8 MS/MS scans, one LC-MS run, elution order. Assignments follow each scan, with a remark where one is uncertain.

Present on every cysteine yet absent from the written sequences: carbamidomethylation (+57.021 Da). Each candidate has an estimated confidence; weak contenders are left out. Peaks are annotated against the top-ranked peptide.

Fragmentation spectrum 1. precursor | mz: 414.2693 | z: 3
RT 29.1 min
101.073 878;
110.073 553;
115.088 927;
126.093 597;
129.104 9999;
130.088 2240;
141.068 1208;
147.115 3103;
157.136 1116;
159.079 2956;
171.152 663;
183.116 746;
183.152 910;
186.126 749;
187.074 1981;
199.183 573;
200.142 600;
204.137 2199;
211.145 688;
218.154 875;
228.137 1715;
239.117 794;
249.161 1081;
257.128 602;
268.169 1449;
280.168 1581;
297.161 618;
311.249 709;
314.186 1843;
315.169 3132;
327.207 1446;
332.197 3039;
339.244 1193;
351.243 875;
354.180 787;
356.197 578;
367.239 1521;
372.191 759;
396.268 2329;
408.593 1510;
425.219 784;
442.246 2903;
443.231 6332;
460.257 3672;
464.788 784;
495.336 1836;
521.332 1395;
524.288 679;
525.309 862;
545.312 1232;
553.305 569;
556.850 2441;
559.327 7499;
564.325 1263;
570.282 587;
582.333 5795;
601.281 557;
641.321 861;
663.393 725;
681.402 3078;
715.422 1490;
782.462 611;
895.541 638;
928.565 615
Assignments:
m/z 147.115: y1
m/z 218.154: y2
m/z 928.565: y9
m/z 464.788: y9++
m/z 521.332: y10++
m/z 556.850: y11++
m/z 200.142: b2
m/z 129.104: y1-H2O
m/z 130.088: y1-NH3
m/z 183.116: b2-NH3
m/z 396.268: b4-H2O
m/z 495.336: b5-H2O
m/z 408.593: prec-NH3+++
Peptide matches:
- KAITVRPGSLAK, 90%
Probable second peptide in the scan: GEKPLGVVQQGK [z=3] - b2 187.074, y2 204.137, b3 315.169, y3 332.197, y4 460.257, b5 525.309, y5 559.327, b6 582.333, b7 681.402, y7 715.422

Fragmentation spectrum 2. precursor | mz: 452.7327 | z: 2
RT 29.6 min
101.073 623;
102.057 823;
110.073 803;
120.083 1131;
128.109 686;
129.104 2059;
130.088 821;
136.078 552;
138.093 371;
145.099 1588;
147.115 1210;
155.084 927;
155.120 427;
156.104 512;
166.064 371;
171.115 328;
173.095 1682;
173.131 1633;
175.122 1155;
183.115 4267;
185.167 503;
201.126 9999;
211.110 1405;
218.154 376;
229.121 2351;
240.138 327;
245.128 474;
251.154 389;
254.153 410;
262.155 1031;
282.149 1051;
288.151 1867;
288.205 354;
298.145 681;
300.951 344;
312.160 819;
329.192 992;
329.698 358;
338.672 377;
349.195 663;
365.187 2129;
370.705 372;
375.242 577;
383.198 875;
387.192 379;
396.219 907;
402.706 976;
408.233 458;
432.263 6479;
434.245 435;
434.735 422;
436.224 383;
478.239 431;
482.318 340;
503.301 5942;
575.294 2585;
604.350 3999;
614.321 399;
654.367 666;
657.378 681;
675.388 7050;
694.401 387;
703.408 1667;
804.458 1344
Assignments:
m/z 147.115: y1
m/z 349.195: y3
m/z 478.239: y4
m/z 575.294: y5
m/z 288.151: y5++
m/z 338.672: y6++
m/z 229.121: b2
m/z 129.104: y1-H2O
m/z 130.088: y1-NH3
m/z 211.110: b2-H2O
m/z 312.160: b3-H2O
m/z 102.057: a1
m/z 201.126: a2
m/z 298.145: PEA internal
Peptide matches:
- EVTPEAMK, 85%
- anything else, 15%

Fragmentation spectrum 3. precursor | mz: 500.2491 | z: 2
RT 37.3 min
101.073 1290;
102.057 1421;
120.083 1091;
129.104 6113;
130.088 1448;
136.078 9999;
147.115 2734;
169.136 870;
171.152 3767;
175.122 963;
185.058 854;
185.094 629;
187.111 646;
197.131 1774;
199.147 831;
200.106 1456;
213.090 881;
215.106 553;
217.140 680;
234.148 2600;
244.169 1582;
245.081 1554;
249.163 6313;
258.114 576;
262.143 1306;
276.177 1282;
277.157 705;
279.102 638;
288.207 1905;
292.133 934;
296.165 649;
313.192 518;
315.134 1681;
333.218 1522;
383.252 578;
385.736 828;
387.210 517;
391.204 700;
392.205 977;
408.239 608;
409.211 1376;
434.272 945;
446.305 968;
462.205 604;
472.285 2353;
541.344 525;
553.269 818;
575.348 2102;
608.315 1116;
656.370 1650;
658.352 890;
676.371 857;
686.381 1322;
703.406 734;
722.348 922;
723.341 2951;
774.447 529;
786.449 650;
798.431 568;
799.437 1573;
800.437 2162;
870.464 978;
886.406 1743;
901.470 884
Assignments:
m/z 262.143: y2
m/z 409.211: y3
m/z 608.315: y5
m/z 723.341: y6
m/z 886.406: y7
m/z 277.157: b2
m/z 391.204: y3-H2O
m/z 249.163: a2
m/z 315.134: DAQ internal
m/z 462.205: DAQF internal
m/z 101.073: immonium Q
m/z 120.083: immonium F
m/z 136.078: immonium Y
Peptide matches:
- LYDAQFKD, 80%
- anything else, 20%

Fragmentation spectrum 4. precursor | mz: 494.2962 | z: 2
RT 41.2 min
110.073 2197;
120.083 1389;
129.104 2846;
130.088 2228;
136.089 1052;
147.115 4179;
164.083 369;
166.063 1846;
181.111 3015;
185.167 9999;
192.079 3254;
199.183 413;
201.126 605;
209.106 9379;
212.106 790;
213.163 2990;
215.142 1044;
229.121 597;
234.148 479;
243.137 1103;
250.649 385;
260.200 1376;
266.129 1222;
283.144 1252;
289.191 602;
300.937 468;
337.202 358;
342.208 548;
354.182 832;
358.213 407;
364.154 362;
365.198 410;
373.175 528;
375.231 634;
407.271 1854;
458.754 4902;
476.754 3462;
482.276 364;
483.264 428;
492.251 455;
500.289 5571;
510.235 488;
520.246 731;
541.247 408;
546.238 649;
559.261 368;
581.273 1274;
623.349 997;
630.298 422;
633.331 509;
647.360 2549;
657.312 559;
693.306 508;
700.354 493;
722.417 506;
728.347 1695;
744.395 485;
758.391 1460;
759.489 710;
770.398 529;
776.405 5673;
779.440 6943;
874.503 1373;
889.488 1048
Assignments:
m/z 147.115: y1
m/z 375.231: y3
m/z 874.503: y8
m/z 229.121: b2
m/z 130.088: y1-NH3
m/z 201.126: a2
Peptide matches:
- IDGTLIVEK, 30%
- anything else, 70%

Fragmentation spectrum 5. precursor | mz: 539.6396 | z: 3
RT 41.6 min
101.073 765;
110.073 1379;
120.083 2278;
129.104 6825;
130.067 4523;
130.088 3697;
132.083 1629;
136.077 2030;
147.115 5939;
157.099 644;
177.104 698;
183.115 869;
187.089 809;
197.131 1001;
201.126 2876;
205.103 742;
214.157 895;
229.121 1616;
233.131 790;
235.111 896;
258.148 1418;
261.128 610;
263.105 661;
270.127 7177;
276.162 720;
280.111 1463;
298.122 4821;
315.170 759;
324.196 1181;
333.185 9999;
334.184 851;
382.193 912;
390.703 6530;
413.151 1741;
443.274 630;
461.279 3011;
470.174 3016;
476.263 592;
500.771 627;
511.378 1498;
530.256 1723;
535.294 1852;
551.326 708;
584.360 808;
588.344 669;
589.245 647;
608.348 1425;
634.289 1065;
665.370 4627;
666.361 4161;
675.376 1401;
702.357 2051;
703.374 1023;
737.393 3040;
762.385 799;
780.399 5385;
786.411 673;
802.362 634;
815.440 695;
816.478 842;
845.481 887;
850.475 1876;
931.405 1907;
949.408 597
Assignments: -
Peptide matches: unknown

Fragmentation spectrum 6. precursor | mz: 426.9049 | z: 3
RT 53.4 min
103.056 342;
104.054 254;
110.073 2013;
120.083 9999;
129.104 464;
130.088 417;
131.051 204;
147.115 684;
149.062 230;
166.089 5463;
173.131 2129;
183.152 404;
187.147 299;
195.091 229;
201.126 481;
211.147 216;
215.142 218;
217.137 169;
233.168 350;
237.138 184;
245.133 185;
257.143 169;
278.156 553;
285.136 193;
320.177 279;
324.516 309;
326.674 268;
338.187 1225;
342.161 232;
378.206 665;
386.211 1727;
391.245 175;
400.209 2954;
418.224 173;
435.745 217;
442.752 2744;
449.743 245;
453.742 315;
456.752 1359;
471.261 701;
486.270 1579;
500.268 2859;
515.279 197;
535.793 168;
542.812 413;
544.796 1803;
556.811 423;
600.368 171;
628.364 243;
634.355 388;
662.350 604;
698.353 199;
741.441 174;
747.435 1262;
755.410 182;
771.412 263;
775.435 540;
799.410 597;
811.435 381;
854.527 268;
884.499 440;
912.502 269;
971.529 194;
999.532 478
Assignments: -
Peptide matches: unknown

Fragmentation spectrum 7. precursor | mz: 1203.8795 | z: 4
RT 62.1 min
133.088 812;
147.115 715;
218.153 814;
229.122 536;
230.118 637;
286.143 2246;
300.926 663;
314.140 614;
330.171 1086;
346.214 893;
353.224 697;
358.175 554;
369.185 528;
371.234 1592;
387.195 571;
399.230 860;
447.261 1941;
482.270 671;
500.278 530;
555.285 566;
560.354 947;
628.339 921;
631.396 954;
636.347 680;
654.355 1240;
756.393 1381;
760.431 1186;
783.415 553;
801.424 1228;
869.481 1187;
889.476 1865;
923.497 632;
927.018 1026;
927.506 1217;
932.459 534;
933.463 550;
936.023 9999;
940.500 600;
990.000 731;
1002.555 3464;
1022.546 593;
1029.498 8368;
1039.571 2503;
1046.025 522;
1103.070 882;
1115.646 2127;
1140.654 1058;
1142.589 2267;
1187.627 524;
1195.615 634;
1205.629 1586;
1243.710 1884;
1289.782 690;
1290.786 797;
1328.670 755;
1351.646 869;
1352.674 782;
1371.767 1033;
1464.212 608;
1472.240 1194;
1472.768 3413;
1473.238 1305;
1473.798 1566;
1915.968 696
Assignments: -
Peptide matches: no confident match

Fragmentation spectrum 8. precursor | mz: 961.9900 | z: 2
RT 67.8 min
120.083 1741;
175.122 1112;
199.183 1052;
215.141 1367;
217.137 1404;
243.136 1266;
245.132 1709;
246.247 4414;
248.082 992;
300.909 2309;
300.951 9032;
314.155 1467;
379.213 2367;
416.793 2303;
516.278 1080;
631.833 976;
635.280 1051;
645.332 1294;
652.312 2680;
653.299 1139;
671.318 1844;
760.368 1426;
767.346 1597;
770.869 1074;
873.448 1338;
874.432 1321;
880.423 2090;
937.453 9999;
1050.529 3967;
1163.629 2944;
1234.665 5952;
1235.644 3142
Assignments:
m/z 175.122: y1
m/z 379.213: y3
m/z 652.312: y6
m/z 767.346: y7
m/z 880.423: y8
m/z 937.453: y9
m/z 1050.529: y10
m/z 1163.629: y11
m/z 1234.665: y12
m/z 760.368: b7
m/z 873.448: b8
m/z 635.280: y6-NH3
m/z 671.318: b6-H2O
m/z 217.137: PF-CO internal
m/z 245.132: PF internal
m/z 120.083: immonium F
Peptide matches:
- EDPFSIALLGIDTGDFGR, 90%

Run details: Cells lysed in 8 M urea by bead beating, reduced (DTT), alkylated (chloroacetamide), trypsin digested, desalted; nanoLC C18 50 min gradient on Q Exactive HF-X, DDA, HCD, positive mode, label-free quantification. Proteolysis: trypsin. Fragment spectra were generated by HCD and measured on Q Exactive HF-X.